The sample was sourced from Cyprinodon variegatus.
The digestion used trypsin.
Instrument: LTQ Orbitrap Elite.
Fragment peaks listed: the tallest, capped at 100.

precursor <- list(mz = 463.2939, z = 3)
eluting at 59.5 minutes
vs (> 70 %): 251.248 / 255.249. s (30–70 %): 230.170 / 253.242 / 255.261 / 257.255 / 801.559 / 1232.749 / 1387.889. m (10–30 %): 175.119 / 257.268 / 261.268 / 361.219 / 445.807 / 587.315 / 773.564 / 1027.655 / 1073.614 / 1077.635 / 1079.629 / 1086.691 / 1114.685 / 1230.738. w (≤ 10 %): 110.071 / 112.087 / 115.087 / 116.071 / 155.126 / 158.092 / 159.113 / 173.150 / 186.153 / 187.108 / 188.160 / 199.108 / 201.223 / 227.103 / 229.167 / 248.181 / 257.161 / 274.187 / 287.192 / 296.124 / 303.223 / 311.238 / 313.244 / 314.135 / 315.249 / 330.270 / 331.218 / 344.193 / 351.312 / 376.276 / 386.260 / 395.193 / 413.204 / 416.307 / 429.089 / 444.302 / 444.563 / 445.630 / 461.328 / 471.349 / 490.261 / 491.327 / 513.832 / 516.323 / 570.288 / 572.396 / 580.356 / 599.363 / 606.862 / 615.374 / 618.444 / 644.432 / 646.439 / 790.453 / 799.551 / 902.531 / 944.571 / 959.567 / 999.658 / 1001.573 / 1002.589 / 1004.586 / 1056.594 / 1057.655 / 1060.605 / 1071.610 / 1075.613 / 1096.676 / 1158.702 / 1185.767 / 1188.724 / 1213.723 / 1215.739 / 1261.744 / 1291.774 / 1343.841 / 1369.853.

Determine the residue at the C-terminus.
The residue is arginine (R).

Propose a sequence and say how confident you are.
- (tmt)-TLK(tmt)PESVR | 99%

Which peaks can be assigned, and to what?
[(230.170, "intact tag"), (801.559, "b3"), (175.119, "y1"), (1027.655, "b5"), (587.315, "y5"), (1114.685, "b6"), (1086.691, "a6"), (773.564, "a3"), (361.219, "y3"), (1057.655, "y7"), (999.658, "a5"), (331.218, "b1"), (570.288, "y5-NH3"), (158.092, "y1-NH3"), (444.302, "b2"), (1096.676, "b6-H2O"), (314.135, "internal-PES"), (303.223, "a1"), (944.571, "y6"), (344.193, "y3-NH3"), (416.307, "a2"), (257.161, "y2-NH3"), (112.087, "R-NH3 immonium"), (274.187, "y2"), (296.124, "internal-PES-H2O"), (413.204, "internal-PESV"), (490.261, "y4")]

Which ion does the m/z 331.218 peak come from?
m/z 331.218 corresponds to b1, i.e. the first residue (T), charge 1+.

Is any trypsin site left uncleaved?
Zero.

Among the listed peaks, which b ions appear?
b1, b2, b3, b5 and b6.